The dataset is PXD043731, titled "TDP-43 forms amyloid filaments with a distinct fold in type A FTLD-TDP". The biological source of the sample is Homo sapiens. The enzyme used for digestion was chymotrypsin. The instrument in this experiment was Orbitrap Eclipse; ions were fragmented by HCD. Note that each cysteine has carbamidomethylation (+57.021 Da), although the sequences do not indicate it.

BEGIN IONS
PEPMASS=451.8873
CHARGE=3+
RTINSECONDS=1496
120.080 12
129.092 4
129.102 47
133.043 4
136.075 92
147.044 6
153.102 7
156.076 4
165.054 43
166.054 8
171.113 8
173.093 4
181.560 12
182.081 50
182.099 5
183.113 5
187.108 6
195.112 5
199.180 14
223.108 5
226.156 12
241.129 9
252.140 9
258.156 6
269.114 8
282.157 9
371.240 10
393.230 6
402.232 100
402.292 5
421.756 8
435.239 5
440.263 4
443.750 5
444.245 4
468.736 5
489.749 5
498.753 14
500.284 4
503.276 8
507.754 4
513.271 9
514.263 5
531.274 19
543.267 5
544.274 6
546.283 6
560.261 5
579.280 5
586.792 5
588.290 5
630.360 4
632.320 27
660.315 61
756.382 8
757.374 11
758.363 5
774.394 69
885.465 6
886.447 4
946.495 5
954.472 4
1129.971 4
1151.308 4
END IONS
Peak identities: y1 (182.081), y2 (269.114), b2 (258.156), b3 (371.240), b4 (531.274), b5 (660.315), b6 (757.374), b7 (885.465), b8++ (507.754), b9++ (543.267), b10++ (586.792), y5-H2O (579.280), b2-NH3 (241.129), b8-H2O++ (498.753), a4 (503.276), a5 (632.320), internal-PKEAS (513.271), immonium C(cam) (133.043), immonium Y (136.075)
Candidate sequences: {"TRLCEPKEASY": 0.99}
Modifications: only the fixed ones
Molecular formula: C57H92N16O20S
Calculated mass: 1352.6395 Da
Intensity explained: 41%
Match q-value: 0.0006
From protein: Heterochromatin protein 1-binding protein 3 (HP1BP3, Q5SSJ5)
Protein's organism: Homo sapiens
Observed mass: 1352.640 Da